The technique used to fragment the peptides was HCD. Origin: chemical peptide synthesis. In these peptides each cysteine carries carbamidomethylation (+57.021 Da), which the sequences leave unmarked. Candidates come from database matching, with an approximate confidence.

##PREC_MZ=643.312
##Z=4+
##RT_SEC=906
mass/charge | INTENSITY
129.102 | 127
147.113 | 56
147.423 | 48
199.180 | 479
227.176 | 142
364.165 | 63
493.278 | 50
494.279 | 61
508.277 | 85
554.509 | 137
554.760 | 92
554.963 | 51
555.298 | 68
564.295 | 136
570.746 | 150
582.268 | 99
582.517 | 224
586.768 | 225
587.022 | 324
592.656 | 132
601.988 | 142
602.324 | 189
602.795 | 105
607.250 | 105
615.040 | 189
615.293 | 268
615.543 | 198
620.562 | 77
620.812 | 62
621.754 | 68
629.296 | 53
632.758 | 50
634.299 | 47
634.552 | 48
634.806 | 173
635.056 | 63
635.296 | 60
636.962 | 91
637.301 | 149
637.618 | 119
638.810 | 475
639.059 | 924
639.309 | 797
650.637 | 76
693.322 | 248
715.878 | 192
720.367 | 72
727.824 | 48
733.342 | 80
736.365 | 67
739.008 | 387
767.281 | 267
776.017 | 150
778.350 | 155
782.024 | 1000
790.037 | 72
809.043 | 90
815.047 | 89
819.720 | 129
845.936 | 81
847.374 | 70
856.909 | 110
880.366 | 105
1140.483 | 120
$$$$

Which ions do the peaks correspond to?
147.11	y1
364.17	y3
607.25	y5
767.28	y6
880.37	y7
1140.48	y9
570.75	y9++
727.82	y12++
778.35	y13++
650.64	y16+++
693.32	y17+++
739.01	y18+++
554.51	y18++++
782.02	y19+++
586.77	y19++++
819.72	y20+++
615.04	y20++++
227.18	b2
493.28	b4
508.28	b8++
715.88	b12++
845.94	b14++
564.30	b14+++
601.99	b15+++
736.37	b18+++
129.10	y1-H2O
199.18	a2
638.81	precursor-H2O++++
639.06	precursor-NH3++++
554.76	y18++++ isotope
587.02	y19++++ isotope
602.32	b15+++ isotope
615.29	y20++++ isotope
615.54	y20++++ 2nd isotope
639.31	precursor-NH3++++ isotope

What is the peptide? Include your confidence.
LIEHQRTHTGEKPYICNECGK
Match confidence: almost certain